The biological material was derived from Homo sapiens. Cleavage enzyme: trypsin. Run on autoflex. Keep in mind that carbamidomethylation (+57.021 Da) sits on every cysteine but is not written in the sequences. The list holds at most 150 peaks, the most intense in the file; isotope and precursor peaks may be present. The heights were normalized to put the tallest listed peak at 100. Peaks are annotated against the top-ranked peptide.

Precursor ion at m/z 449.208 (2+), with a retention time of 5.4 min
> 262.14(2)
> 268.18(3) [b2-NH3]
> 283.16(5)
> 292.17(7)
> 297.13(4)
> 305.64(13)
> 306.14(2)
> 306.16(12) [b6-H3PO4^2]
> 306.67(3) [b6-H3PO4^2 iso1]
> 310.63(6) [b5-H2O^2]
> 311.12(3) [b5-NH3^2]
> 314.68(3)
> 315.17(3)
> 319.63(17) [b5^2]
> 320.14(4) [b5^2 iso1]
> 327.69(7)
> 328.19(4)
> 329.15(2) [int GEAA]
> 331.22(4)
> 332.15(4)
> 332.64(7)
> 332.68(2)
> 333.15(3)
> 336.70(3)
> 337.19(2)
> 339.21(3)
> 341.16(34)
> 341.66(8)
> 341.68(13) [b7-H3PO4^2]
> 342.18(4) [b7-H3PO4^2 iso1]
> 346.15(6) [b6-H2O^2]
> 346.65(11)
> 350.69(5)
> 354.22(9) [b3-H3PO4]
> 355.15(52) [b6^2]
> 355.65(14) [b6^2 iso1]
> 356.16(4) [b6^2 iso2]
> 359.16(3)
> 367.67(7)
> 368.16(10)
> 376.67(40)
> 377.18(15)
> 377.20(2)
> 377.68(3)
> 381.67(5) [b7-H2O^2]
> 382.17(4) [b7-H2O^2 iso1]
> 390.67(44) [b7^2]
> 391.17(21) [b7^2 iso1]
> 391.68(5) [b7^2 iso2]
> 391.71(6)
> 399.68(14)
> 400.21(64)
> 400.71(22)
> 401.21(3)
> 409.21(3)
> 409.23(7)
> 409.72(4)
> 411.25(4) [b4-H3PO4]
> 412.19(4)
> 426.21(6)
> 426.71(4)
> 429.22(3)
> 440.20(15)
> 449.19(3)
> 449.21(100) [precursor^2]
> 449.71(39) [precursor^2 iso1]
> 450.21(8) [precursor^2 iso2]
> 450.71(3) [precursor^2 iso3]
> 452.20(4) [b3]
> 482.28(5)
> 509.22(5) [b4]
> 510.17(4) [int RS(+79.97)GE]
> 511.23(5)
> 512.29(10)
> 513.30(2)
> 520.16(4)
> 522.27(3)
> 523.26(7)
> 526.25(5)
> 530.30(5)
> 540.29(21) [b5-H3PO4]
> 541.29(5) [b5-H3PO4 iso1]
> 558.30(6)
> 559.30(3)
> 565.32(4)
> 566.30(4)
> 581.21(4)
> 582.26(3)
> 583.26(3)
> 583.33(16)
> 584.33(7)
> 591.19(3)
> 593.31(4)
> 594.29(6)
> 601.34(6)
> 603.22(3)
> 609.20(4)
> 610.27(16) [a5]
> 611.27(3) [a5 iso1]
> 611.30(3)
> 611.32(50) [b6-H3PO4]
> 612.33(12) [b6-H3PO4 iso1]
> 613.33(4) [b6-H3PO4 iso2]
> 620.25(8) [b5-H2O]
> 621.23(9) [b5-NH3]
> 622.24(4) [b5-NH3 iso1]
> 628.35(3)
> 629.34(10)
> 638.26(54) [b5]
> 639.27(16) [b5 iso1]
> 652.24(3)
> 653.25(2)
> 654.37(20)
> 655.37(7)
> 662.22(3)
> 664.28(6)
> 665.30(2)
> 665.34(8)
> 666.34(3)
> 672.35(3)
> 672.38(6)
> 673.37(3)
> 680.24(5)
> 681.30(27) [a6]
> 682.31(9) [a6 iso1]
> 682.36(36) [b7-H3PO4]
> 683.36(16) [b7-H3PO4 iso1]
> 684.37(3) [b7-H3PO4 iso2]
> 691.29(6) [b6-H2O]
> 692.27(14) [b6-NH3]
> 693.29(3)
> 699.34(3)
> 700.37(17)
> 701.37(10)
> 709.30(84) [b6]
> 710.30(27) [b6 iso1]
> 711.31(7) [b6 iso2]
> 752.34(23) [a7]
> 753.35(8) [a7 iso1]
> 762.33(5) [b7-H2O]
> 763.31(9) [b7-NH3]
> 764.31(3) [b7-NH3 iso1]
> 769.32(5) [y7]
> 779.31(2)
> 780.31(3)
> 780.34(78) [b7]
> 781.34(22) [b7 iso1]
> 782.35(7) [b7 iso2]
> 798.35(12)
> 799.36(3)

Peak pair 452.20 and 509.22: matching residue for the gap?
For a gap of 57.02, the match is glycine (G), with residue mass 57.02.

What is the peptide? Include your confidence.
  KRS(+79.97)GEAAV [99%]